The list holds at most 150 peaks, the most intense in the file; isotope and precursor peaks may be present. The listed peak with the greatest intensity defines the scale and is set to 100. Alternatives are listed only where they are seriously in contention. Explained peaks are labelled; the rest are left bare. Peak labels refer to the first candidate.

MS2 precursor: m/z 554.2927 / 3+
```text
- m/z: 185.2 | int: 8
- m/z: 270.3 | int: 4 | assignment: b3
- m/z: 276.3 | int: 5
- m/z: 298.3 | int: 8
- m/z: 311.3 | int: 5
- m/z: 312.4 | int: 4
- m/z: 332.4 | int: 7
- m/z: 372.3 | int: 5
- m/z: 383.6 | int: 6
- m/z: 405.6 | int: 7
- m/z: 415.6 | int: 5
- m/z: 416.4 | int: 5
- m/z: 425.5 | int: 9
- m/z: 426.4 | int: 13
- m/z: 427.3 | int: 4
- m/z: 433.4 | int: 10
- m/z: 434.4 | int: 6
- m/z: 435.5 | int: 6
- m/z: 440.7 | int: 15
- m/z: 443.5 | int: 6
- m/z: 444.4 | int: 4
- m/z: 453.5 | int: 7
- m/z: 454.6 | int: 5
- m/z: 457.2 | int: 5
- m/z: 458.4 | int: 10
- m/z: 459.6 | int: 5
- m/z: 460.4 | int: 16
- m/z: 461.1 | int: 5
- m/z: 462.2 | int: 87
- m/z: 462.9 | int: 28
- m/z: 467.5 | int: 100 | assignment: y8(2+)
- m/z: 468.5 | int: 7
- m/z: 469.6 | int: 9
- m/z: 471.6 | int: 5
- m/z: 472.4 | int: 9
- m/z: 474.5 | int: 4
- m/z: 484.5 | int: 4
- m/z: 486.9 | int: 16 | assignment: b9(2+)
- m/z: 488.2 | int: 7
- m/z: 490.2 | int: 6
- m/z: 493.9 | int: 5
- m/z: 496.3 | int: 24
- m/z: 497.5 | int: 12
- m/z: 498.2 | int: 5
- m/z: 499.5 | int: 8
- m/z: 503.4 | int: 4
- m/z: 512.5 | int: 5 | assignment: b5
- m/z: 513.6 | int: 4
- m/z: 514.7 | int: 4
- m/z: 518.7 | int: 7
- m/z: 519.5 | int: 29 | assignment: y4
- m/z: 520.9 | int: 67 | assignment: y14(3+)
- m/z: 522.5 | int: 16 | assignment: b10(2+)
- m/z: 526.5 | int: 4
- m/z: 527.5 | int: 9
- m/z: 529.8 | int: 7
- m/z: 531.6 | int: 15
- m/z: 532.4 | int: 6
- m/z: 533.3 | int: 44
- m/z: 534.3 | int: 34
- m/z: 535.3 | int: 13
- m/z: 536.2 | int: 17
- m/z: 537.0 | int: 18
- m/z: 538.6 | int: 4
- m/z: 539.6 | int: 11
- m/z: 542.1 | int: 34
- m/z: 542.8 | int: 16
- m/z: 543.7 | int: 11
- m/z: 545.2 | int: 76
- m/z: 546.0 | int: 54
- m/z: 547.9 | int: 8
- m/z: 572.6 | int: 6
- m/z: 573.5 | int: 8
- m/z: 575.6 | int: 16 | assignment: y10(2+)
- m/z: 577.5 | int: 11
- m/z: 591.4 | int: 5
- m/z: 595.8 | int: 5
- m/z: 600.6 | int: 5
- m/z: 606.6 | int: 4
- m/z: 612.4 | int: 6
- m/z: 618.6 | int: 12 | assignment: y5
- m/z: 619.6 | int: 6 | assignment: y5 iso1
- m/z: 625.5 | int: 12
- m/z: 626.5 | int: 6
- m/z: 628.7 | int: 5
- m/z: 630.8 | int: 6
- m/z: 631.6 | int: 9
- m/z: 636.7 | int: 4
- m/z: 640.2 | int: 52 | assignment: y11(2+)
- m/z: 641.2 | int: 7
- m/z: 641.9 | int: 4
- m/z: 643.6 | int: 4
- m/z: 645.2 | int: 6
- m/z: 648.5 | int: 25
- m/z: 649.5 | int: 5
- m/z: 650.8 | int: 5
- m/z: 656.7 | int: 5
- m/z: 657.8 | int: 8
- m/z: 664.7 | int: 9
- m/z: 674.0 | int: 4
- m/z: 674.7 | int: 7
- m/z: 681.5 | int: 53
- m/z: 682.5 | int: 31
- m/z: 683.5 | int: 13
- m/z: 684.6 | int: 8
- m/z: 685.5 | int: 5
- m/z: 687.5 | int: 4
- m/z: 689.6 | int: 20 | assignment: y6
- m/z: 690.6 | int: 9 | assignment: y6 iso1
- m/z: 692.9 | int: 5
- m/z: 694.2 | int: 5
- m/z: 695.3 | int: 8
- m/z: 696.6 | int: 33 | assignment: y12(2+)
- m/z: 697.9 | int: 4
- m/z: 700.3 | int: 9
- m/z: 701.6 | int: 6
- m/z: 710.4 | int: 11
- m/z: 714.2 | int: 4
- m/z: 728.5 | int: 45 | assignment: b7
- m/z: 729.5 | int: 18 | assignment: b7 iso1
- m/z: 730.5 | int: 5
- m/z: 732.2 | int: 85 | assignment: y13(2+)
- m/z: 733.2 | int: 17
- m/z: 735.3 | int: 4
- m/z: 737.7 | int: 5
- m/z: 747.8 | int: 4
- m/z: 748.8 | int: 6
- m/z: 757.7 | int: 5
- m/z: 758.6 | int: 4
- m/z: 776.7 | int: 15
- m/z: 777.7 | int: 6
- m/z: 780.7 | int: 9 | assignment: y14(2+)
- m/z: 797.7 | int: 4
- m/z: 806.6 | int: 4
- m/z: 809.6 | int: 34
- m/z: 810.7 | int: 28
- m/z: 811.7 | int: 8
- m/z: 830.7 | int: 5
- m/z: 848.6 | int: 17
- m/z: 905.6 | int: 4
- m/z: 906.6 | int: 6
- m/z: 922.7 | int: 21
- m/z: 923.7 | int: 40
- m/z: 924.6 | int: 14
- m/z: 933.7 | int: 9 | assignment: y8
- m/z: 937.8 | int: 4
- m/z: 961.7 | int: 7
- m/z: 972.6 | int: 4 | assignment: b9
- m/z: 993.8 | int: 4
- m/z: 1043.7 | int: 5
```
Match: TPALETDPM[+15.9949]AVFKPK
Confidence in the match: 0.99
PTMs: oxidation on M9 | Formula: C75H121N17O23S | Precursor error: +1.2 ppm | Matched intensity: 28% | Cleavages seen: 9 of 14 | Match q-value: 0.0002 | Source protein: Ribophorin II (SELMODRAFT_74404, D8QQJ1) | Organism: Selaginella moellendorffii | Residues the ladder does not order: T6-D7, P8-M9, F12-K15

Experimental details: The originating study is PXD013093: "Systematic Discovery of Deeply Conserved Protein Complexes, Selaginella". In terms of species, the sample is from Selaginella moellendorffii. Experimental condition: run type: fraction series; material: green tissue; extract: native protein extract, size exclusion chromatography; fraction: SEC fraction 06. Digestion was done with trypsin. Instrument = Orbitrap Fusion Lumos. Fragments were measured at unit resolution, so match them within 0.5 m/z.